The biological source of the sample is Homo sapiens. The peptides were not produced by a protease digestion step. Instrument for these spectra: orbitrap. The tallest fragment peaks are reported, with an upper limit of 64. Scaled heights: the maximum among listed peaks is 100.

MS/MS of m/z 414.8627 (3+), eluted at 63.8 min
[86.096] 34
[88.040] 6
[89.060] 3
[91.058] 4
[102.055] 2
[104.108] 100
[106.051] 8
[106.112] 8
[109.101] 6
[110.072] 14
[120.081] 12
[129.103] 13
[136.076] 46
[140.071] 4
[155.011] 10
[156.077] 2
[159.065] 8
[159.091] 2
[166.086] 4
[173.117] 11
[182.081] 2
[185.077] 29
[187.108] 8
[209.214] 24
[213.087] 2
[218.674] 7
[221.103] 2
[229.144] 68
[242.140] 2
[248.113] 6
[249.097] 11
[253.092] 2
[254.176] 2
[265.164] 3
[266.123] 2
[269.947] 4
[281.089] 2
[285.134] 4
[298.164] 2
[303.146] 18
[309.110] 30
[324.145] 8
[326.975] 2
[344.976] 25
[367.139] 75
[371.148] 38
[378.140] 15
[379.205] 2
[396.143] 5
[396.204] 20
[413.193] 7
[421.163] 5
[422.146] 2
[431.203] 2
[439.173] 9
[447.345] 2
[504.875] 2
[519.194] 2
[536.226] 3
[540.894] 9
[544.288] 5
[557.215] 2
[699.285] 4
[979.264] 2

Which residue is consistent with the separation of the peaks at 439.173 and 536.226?
The gap is 97.053, which matches proline (P), residue mass 97.053.

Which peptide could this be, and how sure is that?
1. WHDPYIQHF (prob. 99%)

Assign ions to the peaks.
ion	m/z
y1+	166.09
y2+	303.15
y3+	431.20
y4+	544.29
b2+	324.15
b3+	439.17
b4+	536.23
b5+	699.29
y2-H2O+	285.13
y3-H2O+	413.19
b3-H2O+	421.16
internal-IQH	379.21
imm L/I	86.10
imm D	88.04
imm H	110.07
imm F	120.08
imm Y	136.08
imm W	159.09

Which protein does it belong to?
Leucine carboxyl methyltransferase 1 (LCMT1, Q9UIC8), residues 46 to 54.